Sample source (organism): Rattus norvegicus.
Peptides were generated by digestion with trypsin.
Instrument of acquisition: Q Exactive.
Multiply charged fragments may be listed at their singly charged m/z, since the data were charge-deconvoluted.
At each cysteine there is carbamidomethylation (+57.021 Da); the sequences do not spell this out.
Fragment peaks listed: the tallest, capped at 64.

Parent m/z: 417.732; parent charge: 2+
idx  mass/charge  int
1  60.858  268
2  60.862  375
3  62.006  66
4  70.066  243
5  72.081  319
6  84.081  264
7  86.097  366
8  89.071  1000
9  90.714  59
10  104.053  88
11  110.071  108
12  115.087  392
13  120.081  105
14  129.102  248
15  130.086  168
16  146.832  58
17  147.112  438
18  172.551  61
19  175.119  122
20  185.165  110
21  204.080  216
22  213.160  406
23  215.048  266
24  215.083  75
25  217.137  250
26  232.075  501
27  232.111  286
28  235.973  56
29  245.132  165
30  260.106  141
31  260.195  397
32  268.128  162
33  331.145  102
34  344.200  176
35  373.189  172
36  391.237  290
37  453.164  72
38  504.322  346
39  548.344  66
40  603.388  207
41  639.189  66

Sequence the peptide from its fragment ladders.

The precursor m/z of 417.732 at charge 2+ translates to a neutral mass of 833.449 Da.

From the C-terminus, the y series, with water plus one proton (19.018) as its origin:
y1 147.112: +128.094 = K
y2 260.195: +113.083 = L/I
y3 391.237: +131.042 = M
y4 504.322: +113.085 = L/I
y5 603.388: +99.066 = V
The last y ion falls 231.07 short of MH+, which corresponds to a gap that may be A + C(+57.02) (this step gives no order)

b-ion ladder, read starting at the N-terminus, from a single proton (1.007):
b2 232.075: +231.068 = a gap that may be A + C(+57.02) (this step gives no order)
b3 331.145: +99.070 = V

These steps get as far as <231.068>VLMLK, leaving the gaps open. Read L as L or I.

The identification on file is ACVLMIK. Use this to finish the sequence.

The gap of 231.068 is AC(+57.02), calculated 231.068.
The whole peptide comes to 833.450 Da, against 833.449 measured.

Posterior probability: 99%
Peak assignments: 147.112 is y1; 260.195 is y2; 391.237 is y3; 504.322 is y4; 603.388 is y5; 232.075 is b2; 331.145 is b3; 129.102 is y1-18; 130.086 is y1-17; 204.080 is a2; 344.200 is VLM internal; 373.189 is CVL internal; 72.081 is V immonium; 84.081 is K-17 immonium; 86.097 is L/I immonium; 104.053 is M immonium